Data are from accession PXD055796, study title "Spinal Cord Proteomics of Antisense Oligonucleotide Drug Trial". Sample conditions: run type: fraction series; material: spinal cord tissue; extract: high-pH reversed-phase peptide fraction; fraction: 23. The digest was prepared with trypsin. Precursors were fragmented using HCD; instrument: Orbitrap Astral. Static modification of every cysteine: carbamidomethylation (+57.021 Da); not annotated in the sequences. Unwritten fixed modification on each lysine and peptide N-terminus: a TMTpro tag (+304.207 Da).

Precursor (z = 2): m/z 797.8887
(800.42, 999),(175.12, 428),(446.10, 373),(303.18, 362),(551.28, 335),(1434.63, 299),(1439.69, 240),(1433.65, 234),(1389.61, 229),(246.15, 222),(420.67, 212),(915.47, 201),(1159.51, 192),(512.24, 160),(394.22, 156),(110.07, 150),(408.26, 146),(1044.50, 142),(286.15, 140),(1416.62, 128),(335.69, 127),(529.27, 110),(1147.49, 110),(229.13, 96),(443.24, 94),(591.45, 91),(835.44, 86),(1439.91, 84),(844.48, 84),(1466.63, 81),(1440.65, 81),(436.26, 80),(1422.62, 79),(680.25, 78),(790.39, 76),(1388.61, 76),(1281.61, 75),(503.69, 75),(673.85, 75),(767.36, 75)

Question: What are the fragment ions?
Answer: 175.12 [y1 +R]; 303.18 [y2 +Q]; 529.27 [y4 +PE]; 800.42 [y7 +GLT]; 915.47 [y8 +D]; 1044.50 [y9 +E]; 1159.51 [y10 +N(+0.98)]; 436.26 [b1 +M]; 551.28 [b2 +N(+0.98)]; 286.15 [y2-NH3]; 512.24 [y4-NH3]; 408.26 [a1]

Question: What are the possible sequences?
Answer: MN(+0.98)EDGLTPEQR - 0.99